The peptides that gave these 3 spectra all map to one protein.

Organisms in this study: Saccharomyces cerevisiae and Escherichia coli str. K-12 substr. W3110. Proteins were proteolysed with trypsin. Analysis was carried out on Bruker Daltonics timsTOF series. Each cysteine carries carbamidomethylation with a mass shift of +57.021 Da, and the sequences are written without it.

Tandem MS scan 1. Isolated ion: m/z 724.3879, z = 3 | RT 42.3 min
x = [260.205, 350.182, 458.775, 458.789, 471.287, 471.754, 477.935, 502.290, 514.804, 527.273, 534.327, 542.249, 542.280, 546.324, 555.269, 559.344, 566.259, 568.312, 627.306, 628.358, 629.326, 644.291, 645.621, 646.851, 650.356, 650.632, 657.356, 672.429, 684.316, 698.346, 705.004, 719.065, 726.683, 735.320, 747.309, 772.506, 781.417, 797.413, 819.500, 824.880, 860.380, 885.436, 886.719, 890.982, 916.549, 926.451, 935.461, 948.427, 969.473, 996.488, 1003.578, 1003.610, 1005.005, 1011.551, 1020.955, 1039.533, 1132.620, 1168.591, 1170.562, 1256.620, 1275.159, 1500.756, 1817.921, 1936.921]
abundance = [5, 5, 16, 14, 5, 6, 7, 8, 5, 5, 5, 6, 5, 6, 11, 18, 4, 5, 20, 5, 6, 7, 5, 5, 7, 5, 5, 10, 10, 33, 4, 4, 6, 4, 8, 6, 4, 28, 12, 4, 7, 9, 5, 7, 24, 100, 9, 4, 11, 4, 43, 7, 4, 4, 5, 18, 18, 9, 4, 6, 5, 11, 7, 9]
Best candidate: NKPETGAVELESPFILLADK, 99%
Peaks accounted for:
926.451: b9
1003.578: y9
698.346: b7
797.413: b8
916.549: y8
627.306: b6
1039.533: b10
559.344: y5
1132.620: y10
458.775: y8^2
819.500: y7
672.429: y6
1168.591: b11
502.290: y9^2

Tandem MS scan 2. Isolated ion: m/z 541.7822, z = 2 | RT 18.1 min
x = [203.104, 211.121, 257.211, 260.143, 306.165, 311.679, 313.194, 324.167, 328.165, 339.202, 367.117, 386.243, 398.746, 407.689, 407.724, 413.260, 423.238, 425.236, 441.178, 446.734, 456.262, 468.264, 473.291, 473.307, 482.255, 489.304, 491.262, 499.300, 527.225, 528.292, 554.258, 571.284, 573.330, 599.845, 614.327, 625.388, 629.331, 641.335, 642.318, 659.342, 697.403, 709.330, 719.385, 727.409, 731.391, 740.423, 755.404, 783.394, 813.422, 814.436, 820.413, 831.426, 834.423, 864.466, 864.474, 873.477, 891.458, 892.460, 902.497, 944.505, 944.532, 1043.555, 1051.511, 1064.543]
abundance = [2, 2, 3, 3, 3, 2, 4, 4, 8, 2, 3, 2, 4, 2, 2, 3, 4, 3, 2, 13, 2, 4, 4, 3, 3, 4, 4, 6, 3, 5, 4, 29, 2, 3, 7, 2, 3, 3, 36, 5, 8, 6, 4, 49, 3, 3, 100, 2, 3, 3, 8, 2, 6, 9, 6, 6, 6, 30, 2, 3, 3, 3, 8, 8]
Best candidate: ARVEDALHAT, 99%
Peaks accounted for:
755.404: b7
727.409: a7
642.318: b6
892.460: b8
571.284: b5
446.734: b8^2
864.466: a8
328.165: y3
614.327: a6
423.238: y4-H2O
554.258: b5-NH3
482.255: b9^2
211.121: b2-NH3
456.262: b4

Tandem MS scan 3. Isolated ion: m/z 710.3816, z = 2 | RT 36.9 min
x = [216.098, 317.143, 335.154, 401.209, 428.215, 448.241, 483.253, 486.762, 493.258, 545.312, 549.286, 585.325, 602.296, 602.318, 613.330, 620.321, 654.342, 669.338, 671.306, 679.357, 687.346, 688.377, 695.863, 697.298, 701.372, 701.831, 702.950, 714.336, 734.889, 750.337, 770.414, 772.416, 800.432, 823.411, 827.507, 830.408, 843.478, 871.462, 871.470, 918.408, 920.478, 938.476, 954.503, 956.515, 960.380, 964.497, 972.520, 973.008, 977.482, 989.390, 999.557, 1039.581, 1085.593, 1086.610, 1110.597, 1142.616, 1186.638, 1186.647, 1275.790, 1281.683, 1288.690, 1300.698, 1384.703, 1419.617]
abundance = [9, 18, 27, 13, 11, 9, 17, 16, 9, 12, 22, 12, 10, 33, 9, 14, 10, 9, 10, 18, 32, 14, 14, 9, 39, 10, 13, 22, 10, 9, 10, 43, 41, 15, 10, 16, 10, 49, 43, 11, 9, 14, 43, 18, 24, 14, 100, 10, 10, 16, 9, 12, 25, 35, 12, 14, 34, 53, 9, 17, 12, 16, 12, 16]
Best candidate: KAMLQDIATLTGGT, 99%
Peaks accounted for:
972.520: b9
1186.647: b11
871.470: b8
954.503: b9-H2O
800.432: b7
701.372: precursor-H2O^2
602.318: y7-H2O
687.346: b6
335.154: y4
1085.593: b10
549.286: y6
317.143: y4-H2O
1300.698: b13
486.762: b9^2
620.321: y7
585.325: b11-NH3^2
428.215: internal-QDIA
843.478: a8
669.338: b6-H2O
216.098: y3-H2O
613.330: b12-H2O^2
448.241: y5

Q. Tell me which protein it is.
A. Chaperonin GroEL (groEL, P0A6F7, Escherichia coli).

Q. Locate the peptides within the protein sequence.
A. NKPETGAVELESPFILLADK (206-225), KAMLQDIATLTGGT (286-299), ARVEDALHAT (394-403).

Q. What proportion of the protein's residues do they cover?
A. 44 of 548 residues, which is 8%.